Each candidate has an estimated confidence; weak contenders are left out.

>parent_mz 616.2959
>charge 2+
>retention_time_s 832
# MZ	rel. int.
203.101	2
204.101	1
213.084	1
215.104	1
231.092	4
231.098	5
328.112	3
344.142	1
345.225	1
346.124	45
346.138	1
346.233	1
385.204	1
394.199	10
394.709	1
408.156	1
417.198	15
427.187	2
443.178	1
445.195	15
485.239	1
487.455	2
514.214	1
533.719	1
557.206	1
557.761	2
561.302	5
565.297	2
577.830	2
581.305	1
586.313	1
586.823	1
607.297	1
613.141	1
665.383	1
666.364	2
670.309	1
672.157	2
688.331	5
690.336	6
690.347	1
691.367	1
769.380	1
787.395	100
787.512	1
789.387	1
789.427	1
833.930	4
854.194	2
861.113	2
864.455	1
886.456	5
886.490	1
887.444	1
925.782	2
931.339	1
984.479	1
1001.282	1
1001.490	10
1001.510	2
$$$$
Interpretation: TEDVPETDARV
Confidence: 0.99
Molecular formula: C50H82N14O22 | Matched intensity: 80% | Bond coverage: 7 of 10 | Protein match: Chymotrypsin-like elastase family member 1 (Cela1, Q91X79) | Order taken from the database: T1-E2, T7-D8, A9-R10
Marked peaks: y7 787.395, b3 346.124, a4 417.198, b4 445.195, y9 1001.490, y7++ 394.199, y6 690.336, b2 231.098, y5 561.302, y8 886.456, b3-H2O 328.112, a2 203.101, b10++ 557.761, b4-H2O 427.187, internal EDV 344.142, b2-H2O 213.084, y7-H2O 769.380, internal PETD 443.178, internal PETDA 514.214, y9-NH3 984.479, y3 345.225, precursor-H2O++ 607.297, internal DV 215.104

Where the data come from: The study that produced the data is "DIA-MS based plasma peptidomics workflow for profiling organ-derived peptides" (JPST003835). The sample was obtained from Mus musculus. Sample conditions: material: pancreas; extract: endogenous peptide extract. Digestion enzyme: none used. For these measurements the instrument was timsTOF HT.